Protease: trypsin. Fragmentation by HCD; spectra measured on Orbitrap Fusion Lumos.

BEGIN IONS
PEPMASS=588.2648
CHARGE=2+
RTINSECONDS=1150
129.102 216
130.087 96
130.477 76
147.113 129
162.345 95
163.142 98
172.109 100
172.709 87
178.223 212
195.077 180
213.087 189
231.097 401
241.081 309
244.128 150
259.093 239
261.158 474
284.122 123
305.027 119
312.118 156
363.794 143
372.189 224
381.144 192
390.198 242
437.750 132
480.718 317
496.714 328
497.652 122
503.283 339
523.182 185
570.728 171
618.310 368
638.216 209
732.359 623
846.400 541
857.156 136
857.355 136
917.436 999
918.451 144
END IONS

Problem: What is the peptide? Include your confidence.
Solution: EEANNDLENK (0.99)

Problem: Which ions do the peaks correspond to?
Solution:
y(1) +K 147.113
y(2) +N 261.158
y(3) +E 390.198
y(4) +L 503.283
y(5) +D 618.310
y(6) +N 732.359
y(7) +N 846.400
y(8) +A 917.436
b(2) +EE 259.093
y(1)-H2O 129.102
y(1)-NH3 130.087
y(2)-NH3 244.128
y(3)-H2O 372.189
b(2)-H2O 241.081
b(3)-H2O 312.118
a(2) 231.097

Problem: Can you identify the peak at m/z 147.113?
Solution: The ion y(1) accounts for m/z 147.113: the last residue (K), charge 1+.

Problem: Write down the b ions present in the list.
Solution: b2.

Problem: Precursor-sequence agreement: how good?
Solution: A theoretical m/z of 588.2624 puts the error at +4.1 ppm.